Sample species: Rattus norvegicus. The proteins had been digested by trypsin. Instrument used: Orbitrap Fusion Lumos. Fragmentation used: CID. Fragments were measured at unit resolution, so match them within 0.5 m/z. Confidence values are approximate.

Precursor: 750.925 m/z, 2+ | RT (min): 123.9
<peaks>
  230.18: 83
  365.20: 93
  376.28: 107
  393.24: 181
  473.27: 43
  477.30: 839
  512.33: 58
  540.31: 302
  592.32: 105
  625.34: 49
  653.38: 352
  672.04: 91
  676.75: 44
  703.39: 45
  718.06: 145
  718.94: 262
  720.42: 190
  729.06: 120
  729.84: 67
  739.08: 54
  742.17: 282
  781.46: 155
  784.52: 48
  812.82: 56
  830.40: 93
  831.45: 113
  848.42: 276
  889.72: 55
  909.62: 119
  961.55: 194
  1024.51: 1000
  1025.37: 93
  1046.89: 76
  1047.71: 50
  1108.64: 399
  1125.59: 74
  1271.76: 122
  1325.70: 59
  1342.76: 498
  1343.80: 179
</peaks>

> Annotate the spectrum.
ion	m/z
y1 +K(tmt)	376.28
y2 +T	477.30
y3 +D	592.32
y4 +Q	720.42
y5 +Q	848.42
y6 +I	961.55
y7 +F	1108.64
b1 +(tmt)-Y	393.24
b2 +F	540.31
b3 +I	653.38
b4 +Q	781.46
b5 +Q	909.62
b6 +D	1024.51
b7 +T	1125.59
y4-NH3	703.39
y5-H2O	830.40
y5-NH3	831.45
a1	365.20
a2	512.33
a3	625.34
precursor-H2O²⁺	742.17
b6 M+1	1025.37

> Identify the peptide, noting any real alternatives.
{"(tmt)-YFIQQDTK(tmt)": "very strong, 99%"}